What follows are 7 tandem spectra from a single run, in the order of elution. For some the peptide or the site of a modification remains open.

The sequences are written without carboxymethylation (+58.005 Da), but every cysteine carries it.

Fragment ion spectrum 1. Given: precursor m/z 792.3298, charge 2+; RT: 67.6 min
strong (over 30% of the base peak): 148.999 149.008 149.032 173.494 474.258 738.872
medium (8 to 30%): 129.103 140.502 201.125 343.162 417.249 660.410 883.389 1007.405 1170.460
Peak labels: 474.258 y4 | 1007.405 y8 | 1170.460 y9 +Y | 343.162 b3 +DIN | 129.103 y1-H2O | 201.125 a2
Candidate sequences:
1. DINAYNCEEPTEK - fairly confident
Theoretical neutral mass: 1582.6457 Da; Order taken from the database: D1-N3, N6-E9, P10-K13

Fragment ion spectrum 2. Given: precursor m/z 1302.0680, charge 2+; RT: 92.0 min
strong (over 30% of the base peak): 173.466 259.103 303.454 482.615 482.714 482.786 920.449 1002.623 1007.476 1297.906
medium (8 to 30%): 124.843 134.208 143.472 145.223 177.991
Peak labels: 920.449 y9 | 1007.476 y10 +S
Candidate sequences:
1. NASSVSQDSWEQNYSPGEGFQSAK - tentative

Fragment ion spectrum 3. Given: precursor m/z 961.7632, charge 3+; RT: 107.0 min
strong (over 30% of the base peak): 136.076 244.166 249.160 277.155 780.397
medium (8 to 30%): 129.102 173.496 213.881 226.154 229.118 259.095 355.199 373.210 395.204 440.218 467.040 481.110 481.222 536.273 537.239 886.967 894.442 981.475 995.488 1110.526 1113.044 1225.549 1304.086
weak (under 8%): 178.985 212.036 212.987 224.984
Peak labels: 244.166 y2 +PK | 373.210 y3 +E | 536.273 y4 +Y | 780.397 y6 +PF | 894.442 y7 +N | 981.475 y8 +S | 1110.526 y9 +E | 1225.549 y10 +D | 1304.086 y22++ | 277.155 b2 +YL | 440.218 b3 +Y | 129.102 y1-H2O | 226.154 y2-H2O | 355.199 y3-H2O | 249.160 a2 | 229.118 internal LD | 259.095 internal EE | 537.239 internal PFYE | 136.076 immonium Y
Candidate sequences:
1. YLYADSSKTEEEELDESNPFYEPK - fairly confident
Theoretical neutral mass: 2882.2658 Da; Order taken from the database: Y1-L2, A4-L14, P19-F20, P23-K24

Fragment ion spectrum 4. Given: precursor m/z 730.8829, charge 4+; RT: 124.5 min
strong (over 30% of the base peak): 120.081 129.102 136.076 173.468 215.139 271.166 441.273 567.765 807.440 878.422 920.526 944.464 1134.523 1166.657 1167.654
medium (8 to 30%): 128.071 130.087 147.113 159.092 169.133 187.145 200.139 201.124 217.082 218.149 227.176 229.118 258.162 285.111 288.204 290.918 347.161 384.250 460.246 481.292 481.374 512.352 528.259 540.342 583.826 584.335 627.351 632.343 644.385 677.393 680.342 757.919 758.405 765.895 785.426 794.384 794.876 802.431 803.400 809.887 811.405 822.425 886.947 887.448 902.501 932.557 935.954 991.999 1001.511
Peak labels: 147.113 y1 +K | 218.149 y2 +A | 932.557 y9 | 1166.657 y11 +PH | 583.826 y11++ | 822.425 y15++ | 886.947 y16++ +E | 944.464 y17++ +D | 644.385 b6 | 807.440 b7 +Y | 920.526 b8 +L | 129.102 y1-H2O | 130.087 y1-NH3 | 200.139 y2-H2O | 201.124 y2-NH3 | 878.422 y16-NH3++ | 935.954 y17-NH3++ | 991.999 y18-H2O++ | 627.351 b6-NH3 | 120.081 immonium F | 136.076 immonium Y | 887.448 y16++ isotope | 1167.654 y11 isotope
Candidate sequences:
1. KPTGLFYLLDEESNFPHATSQTLLAK - fairly confident
Theoretical neutral mass: 2919.5018 Da; Order taken from the database: K1-F6, E12-F15, P16-H17, A18-L24

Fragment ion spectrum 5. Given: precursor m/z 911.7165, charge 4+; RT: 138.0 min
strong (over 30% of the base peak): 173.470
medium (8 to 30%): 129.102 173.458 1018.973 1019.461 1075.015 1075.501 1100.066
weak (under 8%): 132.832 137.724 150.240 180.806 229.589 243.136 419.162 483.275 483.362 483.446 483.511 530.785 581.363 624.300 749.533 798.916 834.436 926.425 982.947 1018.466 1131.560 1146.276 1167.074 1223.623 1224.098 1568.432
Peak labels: 982.947 y18++ | 1018.466 y19++ +A | 1075.015 y20++ +L | 1131.560 y21++ +L | 1167.074 y22++ +A | 1223.623 y23++ +I | 1018.973 y19++ isotope
Candidate sequences:
1. [+42.0106]-M[+15.9949]KDNTVPLKLIALLANGEFHSGEQLGETLGM[+15.9949]SR - tentative

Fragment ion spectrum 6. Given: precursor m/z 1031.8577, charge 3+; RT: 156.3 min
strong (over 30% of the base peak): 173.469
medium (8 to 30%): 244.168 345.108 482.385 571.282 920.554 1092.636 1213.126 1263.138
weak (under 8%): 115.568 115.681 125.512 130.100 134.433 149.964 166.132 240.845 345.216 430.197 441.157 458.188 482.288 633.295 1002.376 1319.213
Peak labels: 244.168 y2 +PK | 345.216 y3 +T | 920.554 y8 | 1092.636 y10 +TA | 345.108 b3 +DND | 458.188 b4 +L | 571.282 b5 +L | 430.197 a4
Candidate sequences:
1. DNDLLVSELYRDPAEDGVTALSVYLTPK - fairly confident
Theoretical neutral mass: 3092.5554 Da; Order taken from the database: D1-D3, V6-V18, T19-A20, L21-L25, P27-K28

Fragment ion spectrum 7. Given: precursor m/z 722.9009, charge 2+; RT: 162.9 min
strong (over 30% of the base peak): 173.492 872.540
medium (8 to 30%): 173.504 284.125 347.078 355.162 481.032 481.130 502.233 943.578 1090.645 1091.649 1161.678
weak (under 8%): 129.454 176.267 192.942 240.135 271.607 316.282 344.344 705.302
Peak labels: 872.540 y7 | 943.578 y8 +A | 1090.645 y9 +F | 1161.678 y10 +A | 284.125 b3 +DPA | 355.162 b4 +A | 502.233 b5 +F | 240.135 internal PAA | 1091.649 y9 isotope
Candidate sequences:
1. DPAAFAPILNFLR - fairly confident
Theoretical neutral mass: 1443.7874 Da; Order taken from the database: D1-A3, P7-R13

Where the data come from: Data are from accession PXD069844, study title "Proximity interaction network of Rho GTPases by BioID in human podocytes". Species: Homo sapiens. Conditions of this sample: material: immortalized podocytes, streptavidin pulldown; treatment: BioID bait Cdc42; genotype: wild type. Protein cleavage by trypsin. Instrument | Orbitrap Fusion.